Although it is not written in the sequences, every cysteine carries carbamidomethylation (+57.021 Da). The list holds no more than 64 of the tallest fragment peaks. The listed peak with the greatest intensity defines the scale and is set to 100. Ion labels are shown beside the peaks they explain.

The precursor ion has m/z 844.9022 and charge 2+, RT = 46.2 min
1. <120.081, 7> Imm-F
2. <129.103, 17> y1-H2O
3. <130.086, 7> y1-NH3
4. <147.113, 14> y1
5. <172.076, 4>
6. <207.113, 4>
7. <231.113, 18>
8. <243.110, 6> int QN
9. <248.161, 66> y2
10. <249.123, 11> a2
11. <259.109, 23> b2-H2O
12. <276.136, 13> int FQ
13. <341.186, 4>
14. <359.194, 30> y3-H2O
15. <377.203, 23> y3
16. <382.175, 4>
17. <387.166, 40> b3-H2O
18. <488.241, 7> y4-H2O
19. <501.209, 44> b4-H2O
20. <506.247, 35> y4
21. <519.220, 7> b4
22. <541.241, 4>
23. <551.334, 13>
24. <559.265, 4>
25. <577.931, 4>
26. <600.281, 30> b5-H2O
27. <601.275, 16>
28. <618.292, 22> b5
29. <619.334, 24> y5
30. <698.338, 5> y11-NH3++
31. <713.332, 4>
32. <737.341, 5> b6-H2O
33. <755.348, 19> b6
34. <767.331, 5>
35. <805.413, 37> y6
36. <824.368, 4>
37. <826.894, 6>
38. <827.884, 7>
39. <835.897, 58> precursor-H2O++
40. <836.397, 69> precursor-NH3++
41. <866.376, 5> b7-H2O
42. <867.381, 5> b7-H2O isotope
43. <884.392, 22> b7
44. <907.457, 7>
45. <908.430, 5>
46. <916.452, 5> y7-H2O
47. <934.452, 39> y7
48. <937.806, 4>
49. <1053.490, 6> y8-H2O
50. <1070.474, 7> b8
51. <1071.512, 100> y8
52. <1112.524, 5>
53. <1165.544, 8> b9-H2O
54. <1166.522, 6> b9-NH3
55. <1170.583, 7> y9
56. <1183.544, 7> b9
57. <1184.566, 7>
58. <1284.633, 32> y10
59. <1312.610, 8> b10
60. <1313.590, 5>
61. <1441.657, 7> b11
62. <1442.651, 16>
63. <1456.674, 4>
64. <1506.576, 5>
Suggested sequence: [+42.0106]-SFQNVHEWLEETK (almost certain, 99%)
Modifications: acetylation on the N-terminus
Elemental formula: C76H109N19O25
Monoisotopic mass: 1687.7842 Da
Precursor mass error: +3.3 ppm
Matched intensity: 85%
Bond coverage: 10 of 12
From protein: Ras-related protein Rab-39B (RAB39B, Q96DA2)
Location: 96-108
Protein's organism: Homo sapiens

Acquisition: Sampled organism(s): Homo sapiens. The enzyme used for digestion was trypsin. Acquired with HCD fragmentation.